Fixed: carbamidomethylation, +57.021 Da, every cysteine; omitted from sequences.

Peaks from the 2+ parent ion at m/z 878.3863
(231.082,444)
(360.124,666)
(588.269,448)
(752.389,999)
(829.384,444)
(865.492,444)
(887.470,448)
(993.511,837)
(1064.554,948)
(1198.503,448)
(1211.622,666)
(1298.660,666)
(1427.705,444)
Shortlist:
  M[+15.9949]T[+79.9663]ESFAQLFEESLK (90%)
Modified residues: oxidation on M1 and phosphorylation on T2; Elemental formula: C74H115N16O29PS; Calculated monoisotopic mass: 1754.7474 Da; Precursor mass error: +6.0 ppm; Matched intensity: 77%; Backbone bonds with an ion: 6 of 13; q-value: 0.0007; Protein: Small ribosomal subunit protein bS1 (rpsA, P0AG69); Organism: Escherichia coli; Precursor neutral mass: 1754.758 Da; Residues whose order the peaks leave open: M1-T2, Q7-L8, F9-K14
Peak identities: 752.389 [y6]; 1064.554 [y9]; 993.511 [y8]; 360.124 [b3-H3PO4]; 1211.622 [y10]; 1298.660 [y11]; 231.082 [b2-H3PO4]; 829.384 [p-H3PO4++]; 1427.705 [y12]

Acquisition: The sample derives from Escherichia coli. Experimental condition: extract: phosphopeptide enrichment. Digested with trypsin. Instrument: TripleTOF 5600.